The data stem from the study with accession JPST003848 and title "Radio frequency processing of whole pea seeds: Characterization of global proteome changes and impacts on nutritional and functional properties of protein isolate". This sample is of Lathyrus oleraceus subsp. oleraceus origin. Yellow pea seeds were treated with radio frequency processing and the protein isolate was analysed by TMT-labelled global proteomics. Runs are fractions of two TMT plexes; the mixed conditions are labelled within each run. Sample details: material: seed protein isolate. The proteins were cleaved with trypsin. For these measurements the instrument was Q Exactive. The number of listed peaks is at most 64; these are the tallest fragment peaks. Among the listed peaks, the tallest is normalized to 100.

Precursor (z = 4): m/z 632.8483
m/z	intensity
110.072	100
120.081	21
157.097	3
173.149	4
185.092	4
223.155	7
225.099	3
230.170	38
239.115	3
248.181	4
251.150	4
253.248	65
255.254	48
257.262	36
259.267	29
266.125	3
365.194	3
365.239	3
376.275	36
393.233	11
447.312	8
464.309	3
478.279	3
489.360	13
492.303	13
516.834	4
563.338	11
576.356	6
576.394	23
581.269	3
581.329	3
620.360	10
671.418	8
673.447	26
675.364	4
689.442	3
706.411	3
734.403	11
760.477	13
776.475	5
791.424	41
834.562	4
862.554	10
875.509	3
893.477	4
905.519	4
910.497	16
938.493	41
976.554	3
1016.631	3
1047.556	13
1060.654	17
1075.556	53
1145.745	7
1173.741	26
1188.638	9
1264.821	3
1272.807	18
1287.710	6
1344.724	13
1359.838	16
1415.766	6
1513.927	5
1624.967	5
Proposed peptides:
1. (tmt)-YVAGNGFHIVGAHTDSPSLK(tmt) (prob. 0.99)
Chemical formula: C109[13C]8H180N28[15N]2O32
Precursor mass error: +2.1 ppm
Explained intensity: 61%
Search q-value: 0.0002
Taxon: Pisum sativum
Neutral mass: 2527.364 Da
Stretches of unproven order: none
Ion assignments:
- 110.072: imm(H)
- 120.081: imm(F)
- 157.097: int(VG)
- 185.092: int(SP)
- 223.155: int(HI-CO)
- 230.170: whole tag
- 239.115: int(HT)
- 251.150: int(HI)
- 266.125: int(GAH)
- 365.194: int(VGAH)
- 365.239: a1+
- 376.275: y1+
- 393.233: b1+
- 464.309: a2+
- 489.360: y2+
- 492.303: b2+
- 563.338: b3+
- 576.394: y3+
- 620.360: b4+
- 673.447: y4+
- 706.411: a5+
- 734.403: b5+
- 760.477: y5+
- 791.424: b6+
- 875.509: y6+
- 910.497: a7+
- 938.493: b7+
- 976.554: y7+
- 1047.556: a8+
- 1075.556: b8+
- 1188.638: b9+
- 1287.710: b10+
- 1344.724: b11+
- 1415.766: b12+
Another precursor seems to contribute: (tmt)-AGK(tmt)FPTLVSHQESLEAK(tmt) [z=4] - y2+ 447.312, y3+ 576.356, y4+ 689.442, y5+ 776.475, b4+ 862.554, y6+ 905.519, b6+ 1060.654, b7+ 1173.741, b8+ 1272.807, b9+ 1359.838, b11+ 1624.967